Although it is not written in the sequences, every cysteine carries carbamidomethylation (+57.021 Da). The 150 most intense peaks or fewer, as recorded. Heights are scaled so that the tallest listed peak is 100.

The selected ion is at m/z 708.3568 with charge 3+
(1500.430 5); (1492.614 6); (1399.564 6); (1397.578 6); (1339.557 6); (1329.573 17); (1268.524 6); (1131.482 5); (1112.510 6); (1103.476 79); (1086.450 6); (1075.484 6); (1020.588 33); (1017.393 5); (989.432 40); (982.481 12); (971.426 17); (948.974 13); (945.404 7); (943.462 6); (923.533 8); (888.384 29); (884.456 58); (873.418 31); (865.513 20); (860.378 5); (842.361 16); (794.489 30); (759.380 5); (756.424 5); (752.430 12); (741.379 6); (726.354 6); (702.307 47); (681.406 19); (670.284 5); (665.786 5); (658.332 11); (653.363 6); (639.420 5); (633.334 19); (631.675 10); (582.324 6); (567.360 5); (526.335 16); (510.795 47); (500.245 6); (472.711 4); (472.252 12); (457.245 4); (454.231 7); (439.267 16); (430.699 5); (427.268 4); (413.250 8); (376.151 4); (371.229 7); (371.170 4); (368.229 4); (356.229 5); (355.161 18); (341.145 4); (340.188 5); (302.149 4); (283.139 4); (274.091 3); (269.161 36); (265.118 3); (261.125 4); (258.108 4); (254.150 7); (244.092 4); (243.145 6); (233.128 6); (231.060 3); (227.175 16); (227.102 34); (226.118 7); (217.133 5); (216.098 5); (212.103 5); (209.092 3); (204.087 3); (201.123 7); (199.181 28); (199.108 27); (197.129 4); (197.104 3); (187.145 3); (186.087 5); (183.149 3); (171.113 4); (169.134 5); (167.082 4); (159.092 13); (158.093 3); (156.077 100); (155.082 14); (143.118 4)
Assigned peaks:
int. AV-28: 143.118
y1: 156.077
immonium W: 159.092
int. AV: 171.113
int. PE-28: 199.108
int. PE-18: 209.092
int. NP: 212.103
int. TN: 216.098
int. PE: 227.102
b2: 231.060
int. NK: 243.145
y2: 269.161
int. PEI: 340.188
int. NPE: 341.145
int. INK: 356.229
y3: 368.229
int. NKAV: 413.250
int. INKA: 427.268
y4: 439.267
int. NPEI: 454.231
a4: 472.252
b4: 500.245
y9^2: 510.795
y5: 567.360
int. PEINK: 582.324
y16^3: 631.675
int. PEINKA: 653.363
y6: 681.406
b6: 702.307
y7: 794.489
b7: 888.384
y8: 923.533
b8-18: 971.426
b8: 989.432
y9: 1020.588
a9: 1075.484
b9-17: 1086.450
b9: 1103.476
b11: 1329.573
Plausible peptides:
* DDIRSDWTNPEINKAVLH	99%
Mass error: +2.0 ppm
Matched intensity: 58%
Precursor neutral mass: 2122.049 Da
Order taken from the database: I3-R4, S5-D6

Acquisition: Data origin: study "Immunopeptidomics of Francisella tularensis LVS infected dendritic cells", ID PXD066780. MHC-II (I-Ab) complexes were immunoprecipitated with Y-3P antibody, acid-eluted and cleaned by SCX and C18 solid-phase extraction. Bacterial pellets were lysed in SDC and digested with Lys-C/trypsin. Nano-LC C18 reversed phase with positive-mode HCD DDA on a Q Exactive. Digestion enzyme: none used. Instrument: Q Exactive.